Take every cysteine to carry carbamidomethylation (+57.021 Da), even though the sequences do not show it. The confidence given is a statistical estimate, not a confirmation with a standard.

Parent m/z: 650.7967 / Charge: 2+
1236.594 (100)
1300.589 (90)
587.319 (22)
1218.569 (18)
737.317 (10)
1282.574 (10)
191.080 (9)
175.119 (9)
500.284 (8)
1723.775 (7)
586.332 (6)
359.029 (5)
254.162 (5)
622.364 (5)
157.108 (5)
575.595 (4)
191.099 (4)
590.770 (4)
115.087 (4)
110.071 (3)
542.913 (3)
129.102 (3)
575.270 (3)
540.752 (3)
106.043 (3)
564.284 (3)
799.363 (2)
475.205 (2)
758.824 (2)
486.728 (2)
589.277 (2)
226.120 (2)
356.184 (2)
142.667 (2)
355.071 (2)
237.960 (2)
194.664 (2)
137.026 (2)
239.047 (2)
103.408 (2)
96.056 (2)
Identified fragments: 110.071 H immonium, 157.108 y1-H2O, 175.119 y1, 254.162 b2, 500.284 y4-CH4SO, 564.284 y4, 737.317 b6, 1300.589 p
Interpretation: RPHCADEM(ox)IR
Confidence in the match: 90%
Not ruled out: n/a
Modified residues: oxidation on M8
Calculated monoisotopic mass: 1299.5812 Da
Explained intensity: 35%
Bonds covered: 3 of 9
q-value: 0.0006
Protein: Pyridoxamine 5'-phosphate oxidase (SRIMR7_02475, A0ABY3YSN9)
Residues: 101-110
Species: Streptomyces rimosus
Measured neutral mass: 1299.579 Da

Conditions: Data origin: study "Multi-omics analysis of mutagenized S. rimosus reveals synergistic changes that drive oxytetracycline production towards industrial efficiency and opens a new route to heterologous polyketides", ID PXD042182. Source organism: Streptomyces rimosus subsp. rimosus. Conditions of this sample: material: cells. Digestion of the proteins employed trypsin. The instrument in this experiment was Q Exactive HF. These are deconvoluted peaks, so an ion of higher charge, the precursor included, can appear at its 1+ m/z.